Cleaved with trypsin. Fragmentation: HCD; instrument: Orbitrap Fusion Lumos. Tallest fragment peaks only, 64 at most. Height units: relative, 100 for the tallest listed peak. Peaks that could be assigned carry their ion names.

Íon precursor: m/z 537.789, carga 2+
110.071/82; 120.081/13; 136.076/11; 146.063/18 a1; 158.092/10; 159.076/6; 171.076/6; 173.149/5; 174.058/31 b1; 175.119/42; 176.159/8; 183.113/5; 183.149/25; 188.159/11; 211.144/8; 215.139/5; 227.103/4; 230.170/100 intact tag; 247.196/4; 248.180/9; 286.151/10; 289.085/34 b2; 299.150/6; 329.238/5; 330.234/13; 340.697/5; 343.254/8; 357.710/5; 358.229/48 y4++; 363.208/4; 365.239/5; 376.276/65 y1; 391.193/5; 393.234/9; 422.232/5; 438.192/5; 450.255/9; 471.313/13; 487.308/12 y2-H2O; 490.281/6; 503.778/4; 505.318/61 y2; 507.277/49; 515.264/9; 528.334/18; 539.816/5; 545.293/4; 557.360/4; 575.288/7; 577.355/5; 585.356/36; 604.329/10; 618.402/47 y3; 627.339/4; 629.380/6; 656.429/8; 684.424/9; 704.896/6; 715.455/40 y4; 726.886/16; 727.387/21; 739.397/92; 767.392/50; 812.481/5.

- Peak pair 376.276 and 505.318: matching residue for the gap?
  They sit 129.042 apart, and that matches glutamate (E) (residue mass 129.043).

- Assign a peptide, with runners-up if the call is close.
  - [+42.0106]-MDAPLEK[+229.1629] [99%]

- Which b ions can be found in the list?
  b1 and b2.

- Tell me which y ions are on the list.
  y1, y2, y3 and y4.

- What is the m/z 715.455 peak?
  m/z 715.455 is labelled y4, which refers to the last 4 residues (PLEK), charge 1+.

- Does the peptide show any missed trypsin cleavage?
  Zero.